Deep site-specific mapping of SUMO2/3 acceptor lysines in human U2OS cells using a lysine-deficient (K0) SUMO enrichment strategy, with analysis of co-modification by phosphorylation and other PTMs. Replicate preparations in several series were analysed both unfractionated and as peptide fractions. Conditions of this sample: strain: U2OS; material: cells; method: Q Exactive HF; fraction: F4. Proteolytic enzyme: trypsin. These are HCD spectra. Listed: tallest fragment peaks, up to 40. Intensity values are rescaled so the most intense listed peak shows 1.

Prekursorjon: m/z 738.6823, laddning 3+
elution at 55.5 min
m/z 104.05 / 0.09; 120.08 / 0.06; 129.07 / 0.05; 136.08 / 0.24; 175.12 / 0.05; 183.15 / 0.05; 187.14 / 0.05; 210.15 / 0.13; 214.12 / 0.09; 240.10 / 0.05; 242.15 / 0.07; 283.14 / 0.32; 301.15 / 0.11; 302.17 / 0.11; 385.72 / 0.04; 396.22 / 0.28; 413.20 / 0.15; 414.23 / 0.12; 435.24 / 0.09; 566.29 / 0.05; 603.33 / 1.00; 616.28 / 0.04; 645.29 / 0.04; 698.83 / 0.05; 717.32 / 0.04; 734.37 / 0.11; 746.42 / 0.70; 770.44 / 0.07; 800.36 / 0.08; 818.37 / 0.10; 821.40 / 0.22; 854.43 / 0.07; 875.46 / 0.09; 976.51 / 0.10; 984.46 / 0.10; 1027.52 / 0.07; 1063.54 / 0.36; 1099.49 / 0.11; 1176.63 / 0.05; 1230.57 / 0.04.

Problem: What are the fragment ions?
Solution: 175.12 (y1) | 435.24 (y3) | 603.33 (y5) | 302.17 (y5²⁺) | 734.37 (y6) | 821.40 (y7) | 984.46 (y8) | 1099.49 (y9) | 698.83 (y12²⁺) | 242.15 (b2) | 616.28 (b5) | 717.32 (b6) | 818.37 (b7) | 1230.57 (b11) | 800.36 (b7-H2O) | 413.20 (internal-PSLD) | 104.05 (Imm-M) | 136.08 (Imm-Y)

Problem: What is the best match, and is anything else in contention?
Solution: LQNEMTTPSLDYSMPAPYR
Match confidence: confident, 99%

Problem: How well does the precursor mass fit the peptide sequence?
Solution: The deviation from the calculated m/z of 738.6784 is +5.3 ppm.

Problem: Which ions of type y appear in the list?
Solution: y1, y3, y5, y6, y7, y8, y9 and y12.